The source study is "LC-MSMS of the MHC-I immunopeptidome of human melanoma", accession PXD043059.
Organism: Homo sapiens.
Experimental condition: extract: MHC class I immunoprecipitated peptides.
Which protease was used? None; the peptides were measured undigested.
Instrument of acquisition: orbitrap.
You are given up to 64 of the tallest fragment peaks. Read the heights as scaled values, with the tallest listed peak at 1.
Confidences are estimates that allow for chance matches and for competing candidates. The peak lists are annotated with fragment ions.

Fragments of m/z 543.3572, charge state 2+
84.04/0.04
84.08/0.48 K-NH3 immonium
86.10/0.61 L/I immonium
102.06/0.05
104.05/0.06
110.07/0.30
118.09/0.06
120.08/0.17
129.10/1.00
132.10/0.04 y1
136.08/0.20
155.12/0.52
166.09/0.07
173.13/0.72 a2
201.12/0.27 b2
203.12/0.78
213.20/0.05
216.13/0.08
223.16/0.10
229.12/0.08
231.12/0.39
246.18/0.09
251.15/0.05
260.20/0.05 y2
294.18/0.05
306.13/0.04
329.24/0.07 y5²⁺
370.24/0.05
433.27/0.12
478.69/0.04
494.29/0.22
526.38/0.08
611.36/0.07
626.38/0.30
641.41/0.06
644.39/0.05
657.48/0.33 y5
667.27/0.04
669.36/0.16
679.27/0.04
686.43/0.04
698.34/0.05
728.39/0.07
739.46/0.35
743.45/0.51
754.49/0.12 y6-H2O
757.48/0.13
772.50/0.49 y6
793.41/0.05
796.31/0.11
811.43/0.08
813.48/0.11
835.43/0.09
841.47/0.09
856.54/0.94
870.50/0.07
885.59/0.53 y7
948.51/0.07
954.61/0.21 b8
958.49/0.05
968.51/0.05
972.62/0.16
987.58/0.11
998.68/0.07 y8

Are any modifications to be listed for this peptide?
The answer is no.

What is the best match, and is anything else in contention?
SLIDKRIKL, high